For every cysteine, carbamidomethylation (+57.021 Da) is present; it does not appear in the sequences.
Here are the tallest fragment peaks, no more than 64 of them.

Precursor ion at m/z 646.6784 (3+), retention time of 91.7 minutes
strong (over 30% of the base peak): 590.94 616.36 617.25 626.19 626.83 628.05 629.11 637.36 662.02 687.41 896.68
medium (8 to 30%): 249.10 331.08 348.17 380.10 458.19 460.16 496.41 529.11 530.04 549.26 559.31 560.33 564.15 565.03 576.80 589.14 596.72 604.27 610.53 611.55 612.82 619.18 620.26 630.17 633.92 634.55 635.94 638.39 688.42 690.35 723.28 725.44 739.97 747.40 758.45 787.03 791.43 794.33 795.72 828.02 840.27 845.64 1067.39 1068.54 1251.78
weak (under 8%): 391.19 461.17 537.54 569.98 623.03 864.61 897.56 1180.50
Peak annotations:
331.08 y3
460.16 y4
559.31 y5
616.36 y6
687.41 y7
758.45 y8
845.64 y17 2+
249.10 b2
348.17 b3
723.28 b6
794.33 b7
1067.39 b10
1180.50 b11
590.94 b11 2+
626.19 b12 2+
662.02 b13 2+
690.35 b14 2+
896.68 b18 2+
787.03 y16-H2O 2+
617.25 y6 isotope
688.42 y7 isotope
1068.54 b10 isotope
Proposed peptide: TFVLDFASEGLAAGVEALK
ID confidence: secure
Monoisotopic mass: 1937.0146 Da
Precursor mass error: -0.6 ppm
Intensity explained: 47%
Bonds covered: 12 of 18
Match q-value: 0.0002
Observed mass: 1937.013 Da

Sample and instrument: Digestion of the proteins employed trypsin. How were the ions fragmented? By CID. Fragment masses are of low resolution, good to about 0.5 m/z.